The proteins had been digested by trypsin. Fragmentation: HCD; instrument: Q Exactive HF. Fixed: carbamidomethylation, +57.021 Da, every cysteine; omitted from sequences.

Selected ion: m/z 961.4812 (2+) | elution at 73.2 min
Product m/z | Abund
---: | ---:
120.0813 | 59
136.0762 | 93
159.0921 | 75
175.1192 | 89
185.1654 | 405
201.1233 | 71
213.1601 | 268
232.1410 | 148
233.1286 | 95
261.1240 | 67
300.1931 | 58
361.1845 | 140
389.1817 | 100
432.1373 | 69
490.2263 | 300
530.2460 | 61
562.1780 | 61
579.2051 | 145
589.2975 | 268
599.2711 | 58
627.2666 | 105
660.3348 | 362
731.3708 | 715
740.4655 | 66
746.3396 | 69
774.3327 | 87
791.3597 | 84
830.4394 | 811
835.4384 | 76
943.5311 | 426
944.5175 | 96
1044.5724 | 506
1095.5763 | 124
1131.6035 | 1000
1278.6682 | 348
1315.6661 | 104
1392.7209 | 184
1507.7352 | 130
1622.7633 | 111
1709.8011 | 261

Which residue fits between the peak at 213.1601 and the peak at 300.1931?
The peaks are 87.0330 apart, matching serine (S) with residue mass 87.0320.

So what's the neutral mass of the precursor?
1920.948 Da, calculated as (m/z − 1.00728) × 2.

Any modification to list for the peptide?
No modifications to list.

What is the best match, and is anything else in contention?
VLSDDNFSTIVAAVEEGR
How sure: confident

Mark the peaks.
imm(F) (120.08), y1 (175.12), a2 (185.17), internal LS (201.12), b2 (213.16), y2 (232.14), b3 (300.19), y3 (361.18), internal SDDN (432.14), y4 (490.23), b5 (530.25), y5 (589.30), b6-NH3 (627.27), y6 (660.33), y7 (731.37), b7-NH3 (774.33), b7 (791.36), y8 (830.44), y9 (943.53), y10 (1044.57), y11 (1131.60), y12 (1278.67), b13-H2O (1315.67), y13 (1392.72), y14 (1507.74), y15 (1622.76), y16 (1709.80)

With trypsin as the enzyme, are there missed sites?
No.

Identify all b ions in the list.
b2, b3, b5 and b7.

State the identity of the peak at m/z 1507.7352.
m/z 1507.7352 corresponds to y14, i.e. the last 14 residues (DNFSTIVAAVEEGR), charge 1+.

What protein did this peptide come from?
Calcium-transporting ATPase (atp2a3, A0A2R8QJH4), residues 731 to 748.